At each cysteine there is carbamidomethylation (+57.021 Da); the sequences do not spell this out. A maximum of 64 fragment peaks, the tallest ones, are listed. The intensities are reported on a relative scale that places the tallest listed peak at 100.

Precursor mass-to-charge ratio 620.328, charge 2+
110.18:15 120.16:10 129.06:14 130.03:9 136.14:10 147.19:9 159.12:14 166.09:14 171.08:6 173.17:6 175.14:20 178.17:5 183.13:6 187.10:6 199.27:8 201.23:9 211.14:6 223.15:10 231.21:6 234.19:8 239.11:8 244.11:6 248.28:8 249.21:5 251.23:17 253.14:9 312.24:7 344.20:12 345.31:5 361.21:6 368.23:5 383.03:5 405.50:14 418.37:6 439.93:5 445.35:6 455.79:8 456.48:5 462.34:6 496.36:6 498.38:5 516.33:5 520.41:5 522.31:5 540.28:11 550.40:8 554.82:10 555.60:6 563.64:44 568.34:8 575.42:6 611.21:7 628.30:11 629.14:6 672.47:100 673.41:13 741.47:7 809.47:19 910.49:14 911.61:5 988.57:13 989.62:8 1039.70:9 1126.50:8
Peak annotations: 110.18 = imm. H, 159.12 = imm. W, 173.17 = a2, 175.14 = y1, 183.13 = b2-H2O, 201.23 = b2, 312.24 = b3-H2O, 344.20 = y2-NH3, 361.21 = y2, 405.50 = y6²⁺, 445.35 = y3-NH3, 455.79 = y7²⁺, 462.34 = y3, 520.41 = y8²⁺, 540.28 = a5, 550.40 = b5-H2O, 554.82 = y9-H2O²⁺, 563.64 = y9²⁺, 568.34 = b5, 575.42 = y4, 672.47 = y5, 673.41 = y5 isotope, 809.47 = y6, 910.49 = y7, 911.61 = y7 isotope, 1039.70 = y8
Candidate: ISETHPLTWR
ID confidence: secure
Alternative assignments: none close
Molecular formula: C56H86N16O16; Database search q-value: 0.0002; From protein: NADH-quinone oxidoreductase subunit F (nuoF, P57256); Neutral mass: 1238.641 Da

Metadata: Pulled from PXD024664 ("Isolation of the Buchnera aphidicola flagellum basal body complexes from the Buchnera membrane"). Species sampled: Buchnera aphidicola str. APS (Acyrthosiphon pisum). Experimental condition: strain: APS (symbiont of Acyrthosiphon pisum); material: Buchnera cells isolated from pea aphids; host: Acyrthosiphon pisum line LSR1, 4th instar. The digestion used trypsin. Instrument of acquisition: Orbitrap Fusion. Expect fragment mass errors of up to 0.5 m/z.